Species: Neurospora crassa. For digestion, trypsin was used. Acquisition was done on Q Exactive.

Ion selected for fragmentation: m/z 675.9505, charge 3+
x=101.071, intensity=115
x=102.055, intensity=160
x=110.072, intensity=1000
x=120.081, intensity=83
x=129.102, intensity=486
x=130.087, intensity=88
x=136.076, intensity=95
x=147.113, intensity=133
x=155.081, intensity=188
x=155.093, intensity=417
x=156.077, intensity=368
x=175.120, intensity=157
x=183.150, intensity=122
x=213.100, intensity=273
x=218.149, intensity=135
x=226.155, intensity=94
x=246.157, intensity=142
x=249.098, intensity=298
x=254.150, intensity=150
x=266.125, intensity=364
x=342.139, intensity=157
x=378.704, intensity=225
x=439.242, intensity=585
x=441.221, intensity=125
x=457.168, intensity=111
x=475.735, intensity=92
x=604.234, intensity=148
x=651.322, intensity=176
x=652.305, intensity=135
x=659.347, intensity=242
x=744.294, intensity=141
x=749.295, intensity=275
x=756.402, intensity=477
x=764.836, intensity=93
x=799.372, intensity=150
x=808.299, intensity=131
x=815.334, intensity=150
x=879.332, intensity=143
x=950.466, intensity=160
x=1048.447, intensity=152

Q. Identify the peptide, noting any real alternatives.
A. RQAT[+79.9663]PDLEGVAGM[+15.9949]FDEGH (almost certain, 99%)

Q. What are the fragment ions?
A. 101.071 = immonium Q | 102.055 = immonium E | 110.072 = immonium H | 120.081 = immonium F | 156.077 = y1 | 213.100 = y2 | 342.139 = y3 | 439.242 = b4-H3PO4 | 457.168 = y4 | 475.735 = b9-H3PO4²⁺ | 604.234 = y5 | 651.322 = b6-H3PO4 | 744.294 = y7-CH4SO | 749.295 = b6 | 808.299 = y7 | 815.334 = y8-CH4SO | 879.332 = y8 | 950.466 = b9-H3PO4 | 1048.447 = b9